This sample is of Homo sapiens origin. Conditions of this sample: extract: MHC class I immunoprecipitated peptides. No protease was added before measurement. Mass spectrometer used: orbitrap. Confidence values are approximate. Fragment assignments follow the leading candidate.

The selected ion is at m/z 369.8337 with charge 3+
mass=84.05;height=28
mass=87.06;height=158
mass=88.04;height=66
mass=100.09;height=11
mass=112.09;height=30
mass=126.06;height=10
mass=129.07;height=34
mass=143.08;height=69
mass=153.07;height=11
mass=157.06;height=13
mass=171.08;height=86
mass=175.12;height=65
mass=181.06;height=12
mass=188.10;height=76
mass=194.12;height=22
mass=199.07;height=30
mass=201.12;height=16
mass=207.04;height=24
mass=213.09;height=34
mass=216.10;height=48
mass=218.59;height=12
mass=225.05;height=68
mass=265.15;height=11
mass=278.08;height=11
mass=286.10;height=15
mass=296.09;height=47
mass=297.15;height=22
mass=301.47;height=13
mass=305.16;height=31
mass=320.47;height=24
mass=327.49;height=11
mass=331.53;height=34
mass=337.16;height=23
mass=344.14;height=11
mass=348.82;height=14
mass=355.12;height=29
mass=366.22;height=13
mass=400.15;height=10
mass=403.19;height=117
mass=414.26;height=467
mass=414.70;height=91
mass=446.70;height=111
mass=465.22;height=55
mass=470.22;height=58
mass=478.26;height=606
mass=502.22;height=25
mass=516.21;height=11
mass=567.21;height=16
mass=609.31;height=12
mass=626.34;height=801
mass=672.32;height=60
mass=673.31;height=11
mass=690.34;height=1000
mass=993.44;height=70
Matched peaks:
y1 175.12
y3 478.26
y4++ 297.15
y5 690.34
y6++ 403.19
y7++ 446.70
y8 993.44
b2 216.10
y3-CH4SO 414.26
y4-CH4SO++ 265.15
y5-CH4SO 626.34
y5-H2O 672.32
y5-NH3 673.31
y5-NH3++ 337.16
y7-CH4SO++ 414.70
b2-NH3 199.07
b3-NH3 286.10
b4-H2O 400.15
a1 87.06
a2 188.10
internal-DP 213.09
immonium D 88.04
immonium R-NH3 112.09
Best candidate: NTSDPDM[Oxidation]RR, 99%
Formula: C41H70N16O18S | Calculated monoisotopic mass: 1106.4775 Da | Precursor error: +1.6 ppm | Bond coverage: 7 of 8 | From protein: Endoplasmic reticulum membrane protein complex subunit 7 (EMC7, Q9NPA0) | Position in protein: 184-192 | Protein's organism: Homo sapiens